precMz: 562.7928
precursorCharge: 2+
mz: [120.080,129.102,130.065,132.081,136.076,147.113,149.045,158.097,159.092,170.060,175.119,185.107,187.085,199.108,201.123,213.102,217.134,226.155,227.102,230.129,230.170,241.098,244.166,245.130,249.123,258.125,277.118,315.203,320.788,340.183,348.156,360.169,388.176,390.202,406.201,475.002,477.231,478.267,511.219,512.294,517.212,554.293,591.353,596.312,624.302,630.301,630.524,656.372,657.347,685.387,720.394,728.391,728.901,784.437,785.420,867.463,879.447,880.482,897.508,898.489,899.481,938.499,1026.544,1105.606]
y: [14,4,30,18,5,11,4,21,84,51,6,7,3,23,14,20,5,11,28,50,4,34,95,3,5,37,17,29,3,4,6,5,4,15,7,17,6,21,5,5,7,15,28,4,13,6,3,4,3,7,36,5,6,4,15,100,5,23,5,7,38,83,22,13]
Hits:
* WAFELYAPK 99%
Explained intensity: 56% | Cleavages seen: 8 of 8 | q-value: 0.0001 | Protein's organism: Trichoplusia ni | Residues the ladder does not order: none
What each peak is: immonium F (120.080), y1-H2O (129.102), immonium Y (136.076), y1 (147.113), immonium W (159.092), y2-H2O (226.155), a2 (230.129), y2 (244.166), internal-FE-CO (249.123), b2 (258.125), internal-FE (277.118), y3 (315.203), internal-AFE (348.156), internal-FEL (390.202), internal-ELY (406.201), internal-ELYA (477.231), y4 (478.267), y5 (591.353), y6 (720.394), y7 (867.463), y8 (938.499)

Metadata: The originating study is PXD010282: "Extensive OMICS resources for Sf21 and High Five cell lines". The study's record names Spodoptera frugiperda and Trichoplusia ni. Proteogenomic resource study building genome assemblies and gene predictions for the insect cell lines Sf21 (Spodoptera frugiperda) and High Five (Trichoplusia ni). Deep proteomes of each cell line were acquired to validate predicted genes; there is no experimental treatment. The sample: strain: High Five; material: cells; extract: tryptic peptides, high pH reversed-phase prefractionated; method: MaxQuant Andromeda peak list, HCD FTMS. Proteolysis was carried out with trypsin. Charge deconvolution was applied to those fragments whose charge was readable.